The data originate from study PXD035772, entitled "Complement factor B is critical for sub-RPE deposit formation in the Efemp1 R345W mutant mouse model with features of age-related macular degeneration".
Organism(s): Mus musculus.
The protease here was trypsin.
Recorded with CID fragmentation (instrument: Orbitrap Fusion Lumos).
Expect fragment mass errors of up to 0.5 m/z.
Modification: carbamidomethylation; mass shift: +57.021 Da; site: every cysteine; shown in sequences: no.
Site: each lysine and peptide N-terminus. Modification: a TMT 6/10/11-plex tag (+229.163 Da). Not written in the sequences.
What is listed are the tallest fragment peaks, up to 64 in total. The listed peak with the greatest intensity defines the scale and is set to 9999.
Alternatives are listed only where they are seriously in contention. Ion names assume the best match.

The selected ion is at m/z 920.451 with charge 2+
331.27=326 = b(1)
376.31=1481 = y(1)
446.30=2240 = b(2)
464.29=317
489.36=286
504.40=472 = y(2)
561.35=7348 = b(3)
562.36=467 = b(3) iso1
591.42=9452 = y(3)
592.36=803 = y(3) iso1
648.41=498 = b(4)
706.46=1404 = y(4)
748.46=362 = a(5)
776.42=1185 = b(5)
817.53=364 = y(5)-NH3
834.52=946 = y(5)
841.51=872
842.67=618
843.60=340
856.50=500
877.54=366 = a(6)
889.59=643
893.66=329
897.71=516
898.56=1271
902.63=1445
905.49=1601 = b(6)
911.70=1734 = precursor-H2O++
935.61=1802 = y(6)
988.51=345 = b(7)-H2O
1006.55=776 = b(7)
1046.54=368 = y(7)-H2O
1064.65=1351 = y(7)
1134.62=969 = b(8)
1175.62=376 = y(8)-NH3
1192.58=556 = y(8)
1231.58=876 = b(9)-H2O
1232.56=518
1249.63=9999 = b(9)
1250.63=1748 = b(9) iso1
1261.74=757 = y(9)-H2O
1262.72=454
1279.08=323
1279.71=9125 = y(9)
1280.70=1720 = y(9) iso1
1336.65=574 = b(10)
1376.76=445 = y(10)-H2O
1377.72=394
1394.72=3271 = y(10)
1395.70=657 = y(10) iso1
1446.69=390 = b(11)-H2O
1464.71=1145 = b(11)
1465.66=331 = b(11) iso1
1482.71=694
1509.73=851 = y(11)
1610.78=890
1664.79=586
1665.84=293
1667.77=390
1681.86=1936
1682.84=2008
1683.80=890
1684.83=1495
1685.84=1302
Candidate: TDDSQETQDSQK
Confidence: 99%
Modified residues: only the fixed ones; Elemental formula: C68[13C]8H124N18[15N]2O32; Bonds covered: 11 of 11; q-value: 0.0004; From protein: DNA replication licensing factor MCM3 (Mcm3, P25206); Species: Mus musculus; Measured neutral mass: 1838.887 Da